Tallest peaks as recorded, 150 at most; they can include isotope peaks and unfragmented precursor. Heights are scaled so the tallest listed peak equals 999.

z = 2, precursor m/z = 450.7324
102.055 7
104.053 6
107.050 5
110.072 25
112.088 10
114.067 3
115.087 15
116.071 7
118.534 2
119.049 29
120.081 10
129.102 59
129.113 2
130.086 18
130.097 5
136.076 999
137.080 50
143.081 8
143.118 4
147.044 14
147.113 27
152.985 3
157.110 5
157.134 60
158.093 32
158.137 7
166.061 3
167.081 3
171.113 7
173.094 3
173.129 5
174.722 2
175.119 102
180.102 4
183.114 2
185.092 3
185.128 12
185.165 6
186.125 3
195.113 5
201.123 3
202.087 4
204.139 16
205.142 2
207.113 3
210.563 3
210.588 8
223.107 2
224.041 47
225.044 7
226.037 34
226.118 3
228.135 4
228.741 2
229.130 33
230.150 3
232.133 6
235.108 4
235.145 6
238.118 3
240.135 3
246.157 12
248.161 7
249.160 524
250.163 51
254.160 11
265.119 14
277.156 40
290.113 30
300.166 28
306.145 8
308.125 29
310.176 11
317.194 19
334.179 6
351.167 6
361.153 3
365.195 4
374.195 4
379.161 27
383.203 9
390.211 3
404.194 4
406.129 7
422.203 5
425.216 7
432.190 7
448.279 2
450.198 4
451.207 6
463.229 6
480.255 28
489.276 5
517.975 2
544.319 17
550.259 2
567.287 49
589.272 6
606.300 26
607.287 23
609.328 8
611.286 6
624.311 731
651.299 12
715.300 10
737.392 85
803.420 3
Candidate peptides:
1. YIGSYAAR	very strong, 99%
Mods: none
Molecular formula: C41H61N11O12
Mass error: +0.1 ppm
Intensity explained: 82%
Bonds covered: 7 of 7
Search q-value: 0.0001
From protein: Acetate kinase (ackA, P37877)
Location: 310-317
Taxon: Bacillus subtilis
Order not shown by the fragments: none
What each peak is:
ion	m/z
imm. R-NH3	112.088
AA-CO internal	115.087
imm. R	129.113
imm. Y	136.076
imm. Y 13C	137.080
AA internal	143.081
IG-CO internal	143.118
y1-H2O+	157.110
y1-NH3+	158.093
IG internal	171.113
y1+	175.119
YA-CO internal	207.113
y2-NH3+	229.130
YA internal	235.108
y2+	246.157
a2+	249.160
a2+ 13C	250.163
b2+	277.156
GSY-H2O internal	290.113
y3-NH3+	300.166
YAA internal	306.145
GSY internal	308.125
y3+	317.194
b3+	334.179
GSYA internal	379.161
y4-NH3+	463.229
y4+	480.255
y5-NH3+	550.259
y5+	567.287
y6-H2O+	606.300
y6-NH3+	607.287
y6+	624.311
y7+	737.392

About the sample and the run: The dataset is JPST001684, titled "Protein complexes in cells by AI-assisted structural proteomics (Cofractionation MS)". Sampled organism(s): Bacillus subtilis subsp. subtilis str. 168. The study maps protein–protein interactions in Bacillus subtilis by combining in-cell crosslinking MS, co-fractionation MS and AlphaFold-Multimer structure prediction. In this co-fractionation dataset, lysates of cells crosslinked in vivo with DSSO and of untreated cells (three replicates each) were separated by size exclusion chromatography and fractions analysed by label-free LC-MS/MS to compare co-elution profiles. Digestion of the proteins employed trypsin. The mass spectrometer was Q Exactive.